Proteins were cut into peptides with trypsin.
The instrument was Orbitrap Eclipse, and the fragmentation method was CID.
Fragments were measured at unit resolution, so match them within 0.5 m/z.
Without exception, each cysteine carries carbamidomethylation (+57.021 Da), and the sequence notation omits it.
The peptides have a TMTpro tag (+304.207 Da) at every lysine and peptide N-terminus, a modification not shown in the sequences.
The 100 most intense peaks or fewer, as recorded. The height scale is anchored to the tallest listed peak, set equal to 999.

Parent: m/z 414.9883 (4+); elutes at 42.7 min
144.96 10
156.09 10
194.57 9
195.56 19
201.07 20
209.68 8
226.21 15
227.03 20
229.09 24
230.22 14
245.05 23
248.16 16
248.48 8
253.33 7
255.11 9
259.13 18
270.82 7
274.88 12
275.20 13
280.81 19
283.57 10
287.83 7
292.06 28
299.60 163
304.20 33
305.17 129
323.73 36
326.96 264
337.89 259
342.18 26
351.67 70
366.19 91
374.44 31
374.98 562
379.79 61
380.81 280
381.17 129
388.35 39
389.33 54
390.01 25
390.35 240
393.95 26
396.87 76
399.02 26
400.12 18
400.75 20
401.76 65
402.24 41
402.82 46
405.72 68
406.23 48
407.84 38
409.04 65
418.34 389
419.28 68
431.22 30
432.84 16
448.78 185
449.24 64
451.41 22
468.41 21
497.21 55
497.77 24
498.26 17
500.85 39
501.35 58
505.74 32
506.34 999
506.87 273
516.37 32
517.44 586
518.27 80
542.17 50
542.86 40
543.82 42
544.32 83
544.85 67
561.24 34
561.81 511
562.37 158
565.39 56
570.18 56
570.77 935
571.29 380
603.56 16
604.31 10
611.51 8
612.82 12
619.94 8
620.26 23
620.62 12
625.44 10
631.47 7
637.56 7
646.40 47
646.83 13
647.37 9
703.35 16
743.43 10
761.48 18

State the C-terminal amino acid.
Residue: lysine (K).

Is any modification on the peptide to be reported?
Nope.

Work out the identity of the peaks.
mz,ion
451.41,y1
565.39,y3
448.78,y6 2+
299.60,y6 3+
506.34,y7 2+
337.89,y7 3+
570.77,y8 2+
418.34,b1
517.44,b2
646.40,b3
561.81,y8-H2O 2+
390.35,a1
381.17,y8 3+ or b4 2+
419.28,b1 M+1
518.27,b2 M+1

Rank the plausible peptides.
{"LVEDGHHGGK": 0.99}

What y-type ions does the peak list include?
y1, y3, y6, y7 and y8.

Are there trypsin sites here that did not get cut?
No missed cleavages.